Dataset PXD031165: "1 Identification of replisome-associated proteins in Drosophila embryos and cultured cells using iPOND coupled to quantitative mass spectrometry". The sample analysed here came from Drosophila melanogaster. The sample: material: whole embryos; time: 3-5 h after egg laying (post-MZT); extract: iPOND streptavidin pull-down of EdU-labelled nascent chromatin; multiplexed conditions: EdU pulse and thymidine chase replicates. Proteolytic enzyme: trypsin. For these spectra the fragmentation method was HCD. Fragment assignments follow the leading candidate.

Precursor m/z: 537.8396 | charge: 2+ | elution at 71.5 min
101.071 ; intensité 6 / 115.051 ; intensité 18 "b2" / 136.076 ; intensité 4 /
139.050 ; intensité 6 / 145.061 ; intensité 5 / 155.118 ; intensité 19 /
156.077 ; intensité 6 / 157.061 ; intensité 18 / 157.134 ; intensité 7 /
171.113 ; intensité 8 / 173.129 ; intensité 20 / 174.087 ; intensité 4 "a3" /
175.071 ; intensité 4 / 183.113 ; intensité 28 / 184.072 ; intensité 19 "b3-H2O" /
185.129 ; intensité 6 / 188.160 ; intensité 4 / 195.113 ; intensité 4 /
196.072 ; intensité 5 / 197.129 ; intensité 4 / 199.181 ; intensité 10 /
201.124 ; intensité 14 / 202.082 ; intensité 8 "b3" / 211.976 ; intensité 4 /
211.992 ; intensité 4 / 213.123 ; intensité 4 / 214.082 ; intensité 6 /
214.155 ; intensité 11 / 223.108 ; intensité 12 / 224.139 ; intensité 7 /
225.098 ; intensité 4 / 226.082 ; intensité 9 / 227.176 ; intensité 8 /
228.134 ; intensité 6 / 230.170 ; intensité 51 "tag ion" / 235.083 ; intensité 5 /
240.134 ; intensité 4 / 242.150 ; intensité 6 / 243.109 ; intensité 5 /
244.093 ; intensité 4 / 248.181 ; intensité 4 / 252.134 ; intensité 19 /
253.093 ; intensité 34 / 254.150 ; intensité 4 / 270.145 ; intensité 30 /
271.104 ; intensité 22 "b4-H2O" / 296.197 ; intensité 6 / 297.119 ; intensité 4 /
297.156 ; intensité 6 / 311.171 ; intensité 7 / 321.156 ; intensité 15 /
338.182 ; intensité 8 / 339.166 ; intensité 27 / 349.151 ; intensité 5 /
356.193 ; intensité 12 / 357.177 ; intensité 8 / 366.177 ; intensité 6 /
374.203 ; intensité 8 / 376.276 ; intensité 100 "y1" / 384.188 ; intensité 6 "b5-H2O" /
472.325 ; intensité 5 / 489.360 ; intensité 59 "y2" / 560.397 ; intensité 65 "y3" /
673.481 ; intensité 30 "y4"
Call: GGSSLLAIK(tmt), probability 99%
Molecular formula: C45[13C]4H88N11[15N]O14
Theoretical neutral mass: 1073.6647 Da
Matched intensity: 44%
Residues whose order the peaks leave open: S4-L5